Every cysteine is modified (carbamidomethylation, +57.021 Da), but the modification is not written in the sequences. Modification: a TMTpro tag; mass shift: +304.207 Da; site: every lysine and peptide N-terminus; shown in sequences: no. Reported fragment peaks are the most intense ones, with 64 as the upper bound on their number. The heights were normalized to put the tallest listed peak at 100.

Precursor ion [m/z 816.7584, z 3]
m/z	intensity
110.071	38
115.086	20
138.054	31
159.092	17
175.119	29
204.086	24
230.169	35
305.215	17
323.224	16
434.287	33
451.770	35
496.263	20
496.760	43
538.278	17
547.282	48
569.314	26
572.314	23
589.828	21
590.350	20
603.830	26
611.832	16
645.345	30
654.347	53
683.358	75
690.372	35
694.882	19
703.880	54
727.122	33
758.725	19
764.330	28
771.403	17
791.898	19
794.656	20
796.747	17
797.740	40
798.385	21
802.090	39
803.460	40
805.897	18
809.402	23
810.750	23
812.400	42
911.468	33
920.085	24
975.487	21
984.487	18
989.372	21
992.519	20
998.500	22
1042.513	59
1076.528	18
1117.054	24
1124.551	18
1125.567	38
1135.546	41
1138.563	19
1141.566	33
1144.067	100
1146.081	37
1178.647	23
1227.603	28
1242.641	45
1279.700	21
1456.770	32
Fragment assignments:
175.119	y1 +R
569.314	y5
683.358	y6 +N
812.400	y7 +E
911.468	y8 +V
1042.513	y9 +M
1141.566	y10 +V
1242.641	y11 +T
1456.770	y13 +TI
992.519	b6
496.760	b6 2+
547.282	b7 2+ +T
603.830	b8 2+ +I
654.347	b9 2+ +T
703.880	b10 2+ +V
1124.551	y10-NH3
998.500	y18-NH3 2+
975.487	b6-NH3
1076.528	b7-NH3
538.278	b7-H2O 2+
645.345	b9-H2O 2+
694.882	b10-H2O 2+
810.750	prec-H2O 3+
110.071	immonium H
305.215	whole tag
Peptide matches:
- MRPSTDTITVMVENSHGLR [99%]
Modifications: only the fixed ones; Calculated mass: 2447.2586 Da; Error: -2.1 ppm; Explained intensity: 44%; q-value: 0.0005; Observed mass: 2447.253 Da; Order not shown by the fragments: M1-D6, S15-L18

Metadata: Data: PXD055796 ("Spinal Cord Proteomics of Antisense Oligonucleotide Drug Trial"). Species of origin: Homo sapiens. Sample conditions: run type: fraction series; material: spinal cord tissue; extract: high-pH reversed-phase peptide fraction; fraction: 87. Cleavage enzyme: trypsin. These are HCD spectra acquired on Orbitrap Astral.